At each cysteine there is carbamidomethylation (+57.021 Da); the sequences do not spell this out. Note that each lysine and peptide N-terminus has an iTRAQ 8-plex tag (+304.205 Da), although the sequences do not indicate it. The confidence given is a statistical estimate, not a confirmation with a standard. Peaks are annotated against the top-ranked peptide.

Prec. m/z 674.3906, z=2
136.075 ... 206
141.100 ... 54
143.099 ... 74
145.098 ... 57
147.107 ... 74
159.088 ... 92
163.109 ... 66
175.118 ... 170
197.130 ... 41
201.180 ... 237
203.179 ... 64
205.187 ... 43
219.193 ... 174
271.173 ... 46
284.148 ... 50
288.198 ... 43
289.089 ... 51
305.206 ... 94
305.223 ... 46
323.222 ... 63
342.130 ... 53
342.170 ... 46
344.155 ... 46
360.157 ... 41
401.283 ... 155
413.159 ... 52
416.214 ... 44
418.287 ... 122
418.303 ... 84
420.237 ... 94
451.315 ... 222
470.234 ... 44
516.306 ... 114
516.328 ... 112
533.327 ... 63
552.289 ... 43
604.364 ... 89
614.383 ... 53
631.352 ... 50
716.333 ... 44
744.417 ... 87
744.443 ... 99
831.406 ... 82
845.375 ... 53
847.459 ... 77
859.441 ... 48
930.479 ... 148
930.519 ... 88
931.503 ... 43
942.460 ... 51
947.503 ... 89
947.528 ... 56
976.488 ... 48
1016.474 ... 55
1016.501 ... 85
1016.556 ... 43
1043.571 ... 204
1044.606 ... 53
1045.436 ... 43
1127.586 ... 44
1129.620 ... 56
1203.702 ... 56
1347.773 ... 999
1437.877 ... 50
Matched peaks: y1 +R = 175.118; y2 +L = 288.198; y3 +L = 401.283; y4 +D = 516.306; y5 +D = 631.352; y6 +I = 744.417; y7 +D = 859.441; y8 +A = 930.479; b1 +I = 418.303; b3 +AD = 604.364; b6 +IDD = 947.503; y2-NH3 = 271.173; parent = 1347.773
Call: IADIDDLLR (0.99)
Molecular formula: C52[13C]7H102N15[15N]O19 | Monoisotopic mass: 1346.7712 Da | Precursor error: -3.4 ppm | Intensity explained: 36% | Order taken from the database: none

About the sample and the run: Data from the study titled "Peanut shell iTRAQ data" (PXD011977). Source species: Arachis hypogaea. For digestion, trypsin was used. Acquisition was done on TripleTOF 5600.